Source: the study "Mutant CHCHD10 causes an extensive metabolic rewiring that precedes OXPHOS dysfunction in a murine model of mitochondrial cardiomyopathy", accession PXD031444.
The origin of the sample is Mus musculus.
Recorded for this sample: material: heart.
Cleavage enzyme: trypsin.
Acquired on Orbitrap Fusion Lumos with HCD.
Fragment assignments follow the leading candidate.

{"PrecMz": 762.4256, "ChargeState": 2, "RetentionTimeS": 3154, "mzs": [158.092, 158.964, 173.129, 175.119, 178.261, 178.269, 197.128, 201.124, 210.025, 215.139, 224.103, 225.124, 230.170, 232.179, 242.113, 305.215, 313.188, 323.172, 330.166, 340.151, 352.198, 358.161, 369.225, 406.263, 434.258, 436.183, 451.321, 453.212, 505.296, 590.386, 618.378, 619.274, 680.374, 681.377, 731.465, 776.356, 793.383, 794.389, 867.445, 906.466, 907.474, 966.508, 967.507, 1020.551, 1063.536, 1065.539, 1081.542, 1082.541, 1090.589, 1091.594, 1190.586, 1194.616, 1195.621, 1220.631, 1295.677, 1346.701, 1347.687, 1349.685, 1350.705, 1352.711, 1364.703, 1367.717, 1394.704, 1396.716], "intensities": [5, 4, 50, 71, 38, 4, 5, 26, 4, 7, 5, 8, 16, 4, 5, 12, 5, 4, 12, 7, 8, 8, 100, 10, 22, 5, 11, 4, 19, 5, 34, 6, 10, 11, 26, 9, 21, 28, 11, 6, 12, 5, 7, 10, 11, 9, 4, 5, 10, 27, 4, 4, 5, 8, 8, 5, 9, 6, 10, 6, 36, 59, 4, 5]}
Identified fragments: y1 175.119, y3 453.212, y7 793.383, y8 906.466, y10 1090.589, b1 434.258, b2 505.296, b3 618.378, b4 731.465, y1-NH3 158.092, y3-NH3 436.183, y6-NH3²⁺ 340.151, y7-NH3 776.356, a1 406.263, a3 590.386, internal-PGS-H2O 224.103, internal-PGS 242.113, internal-PGSVYD 619.274, whole tag 305.215
Likeliest peptide: [TMTpro]-EAIIPGSVYDR
Posterior probability: 0.99
Mods: a TMTpro tag on the N-terminus
Formula: C62[13C]7H111N15[15N]2O21
Calculated monoisotopic mass: 1522.8316 Da
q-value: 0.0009
Stretches of unproven order: P5-V8, Y9-D10